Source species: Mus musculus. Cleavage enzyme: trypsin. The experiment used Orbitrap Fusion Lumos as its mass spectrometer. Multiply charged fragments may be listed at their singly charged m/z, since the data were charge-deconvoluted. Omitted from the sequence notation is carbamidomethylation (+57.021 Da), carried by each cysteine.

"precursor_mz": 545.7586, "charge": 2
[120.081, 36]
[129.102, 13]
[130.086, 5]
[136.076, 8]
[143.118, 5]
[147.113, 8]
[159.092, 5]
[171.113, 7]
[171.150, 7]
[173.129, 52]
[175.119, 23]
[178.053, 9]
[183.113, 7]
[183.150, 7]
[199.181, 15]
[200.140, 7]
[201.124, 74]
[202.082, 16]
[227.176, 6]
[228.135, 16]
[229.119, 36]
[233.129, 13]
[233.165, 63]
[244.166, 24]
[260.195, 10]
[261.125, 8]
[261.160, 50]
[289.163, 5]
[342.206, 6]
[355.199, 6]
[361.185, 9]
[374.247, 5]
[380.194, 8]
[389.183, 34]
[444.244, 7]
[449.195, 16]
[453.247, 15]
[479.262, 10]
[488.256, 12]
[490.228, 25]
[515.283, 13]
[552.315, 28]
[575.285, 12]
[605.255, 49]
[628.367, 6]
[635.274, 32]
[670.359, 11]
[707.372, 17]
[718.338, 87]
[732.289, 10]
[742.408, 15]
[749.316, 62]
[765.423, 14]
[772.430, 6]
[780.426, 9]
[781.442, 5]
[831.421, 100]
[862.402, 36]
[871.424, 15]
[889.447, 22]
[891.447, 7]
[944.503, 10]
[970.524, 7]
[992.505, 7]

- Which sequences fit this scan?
  DLLNWCNR
Confidence: 99%

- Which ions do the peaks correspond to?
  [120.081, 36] ?
[129.102, 13] ?
[130.086, 5] ?
[136.076, 8] ?
[143.118, 5] ?
[147.113, 8] ?
[159.092, 5] imm W
[171.113, 7] ?
[171.150, 7] ?
[173.129, 52] ?
[175.119, 23] y1
[178.053, 9] ?
[183.113, 7] ?
[183.150, 7] ?
[199.181, 15] ?
[200.140, 7] ?
[201.124, 74] a2
[202.082, 16] ?
[227.176, 6] ?
[228.135, 16] ?
[229.119, 36] b2
[233.129, 13] ?
[233.165, 63] ?
[244.166, 24] ?
[260.195, 10] ?
[261.125, 8] ?
[261.160, 50] ?
[289.163, 5] y2
[342.206, 6] b3
[355.199, 6] ?
[361.185, 9] ?
[374.247, 5] ?
[380.194, 8] ?
[389.183, 34] ?
[444.244, 7] ?
[449.195, 16] y3
[453.247, 15] ?
[479.262, 10] ?
[488.256, 12] ?
[490.228, 25] ?
[515.283, 13] ?
[552.315, 28] ?
[575.285, 12] ?
[605.255, 49] ?
[628.367, 6] ?
[635.274, 32] y4
[670.359, 11] ?
[707.372, 17] ?
[718.338, 87] ?
[732.289, 10] y5-17
[742.408, 15] ?
[749.316, 62] y5
[765.423, 14] ?
[772.430, 6] ?
[780.426, 9] ?
[781.442, 5] ?
[831.421, 100] ?
[862.402, 36] y6
[871.424, 15] ?
[889.447, 22] ?
[891.447, 7] ?
[944.503, 10] ?
[970.524, 7] ?
[992.505, 7] ?

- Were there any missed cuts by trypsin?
  No missed sites.